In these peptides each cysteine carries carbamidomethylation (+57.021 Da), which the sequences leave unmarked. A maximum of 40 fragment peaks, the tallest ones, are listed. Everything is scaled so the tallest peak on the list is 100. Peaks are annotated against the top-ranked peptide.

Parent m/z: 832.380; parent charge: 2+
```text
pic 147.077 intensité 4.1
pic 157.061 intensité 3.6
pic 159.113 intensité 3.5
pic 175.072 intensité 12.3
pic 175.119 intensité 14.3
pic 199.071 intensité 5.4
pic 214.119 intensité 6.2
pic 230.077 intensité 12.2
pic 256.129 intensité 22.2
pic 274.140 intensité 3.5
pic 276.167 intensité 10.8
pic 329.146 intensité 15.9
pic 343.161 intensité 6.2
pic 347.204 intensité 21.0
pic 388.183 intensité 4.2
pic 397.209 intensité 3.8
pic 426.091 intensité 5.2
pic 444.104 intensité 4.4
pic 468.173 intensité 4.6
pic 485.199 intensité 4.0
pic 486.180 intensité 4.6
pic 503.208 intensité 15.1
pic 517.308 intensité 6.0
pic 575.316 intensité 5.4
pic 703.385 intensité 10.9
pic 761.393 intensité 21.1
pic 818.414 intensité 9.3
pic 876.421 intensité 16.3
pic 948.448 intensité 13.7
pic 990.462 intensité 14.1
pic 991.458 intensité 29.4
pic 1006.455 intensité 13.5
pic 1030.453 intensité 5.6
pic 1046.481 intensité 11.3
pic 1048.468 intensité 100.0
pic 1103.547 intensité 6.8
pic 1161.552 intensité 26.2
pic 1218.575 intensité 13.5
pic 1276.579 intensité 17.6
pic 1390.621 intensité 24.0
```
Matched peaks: 175.119 (y1) | 276.167 (y2) | 347.204 (y3) | 575.316 (y4) | 761.393 (y5) | 876.421 (y6) | 1048.468 (y8) | 1161.552 (y9) | 1276.579 (y10) | 1390.621 (y11) | 175.072 (b2) | 274.140 (b3) | 388.183 (b4) | 503.208 (b5) | 1030.453 (y8-H2O) | 157.061 (b2-H2O) | 256.129 (b3-H2O) | 485.199 (b5-H2O) | 486.180 (b5-NH3) | 147.077 (a2) | 214.119 (int(VN)) | 230.077 (int(ND)) | 329.146 (int(VND)) | 343.161 (int(NDI))
ID: SSVNDIGDDWK(+100.02)ATR (confidence 90%)
Modifications: succinylation on K11; Monoisotopic mass: 1662.7485 Da; Share of listed intensity explained: 71%; Backbone bonds with an ion: 11 of 13

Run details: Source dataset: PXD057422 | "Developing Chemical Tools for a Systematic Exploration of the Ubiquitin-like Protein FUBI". Sample origin: Homo sapiens. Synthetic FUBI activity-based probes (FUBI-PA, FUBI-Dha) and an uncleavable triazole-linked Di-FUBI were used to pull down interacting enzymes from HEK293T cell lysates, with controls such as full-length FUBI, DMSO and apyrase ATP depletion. Recorded for this sample: strain: HEK293T; material: cell lysate pulldown; extract: neutravidin affinity pulldown. Digestion: trypsin. MS/MS acquired on Orbitrap Exploris 480. Fragments with a clear isotope pattern were recalculated as singly charged ions.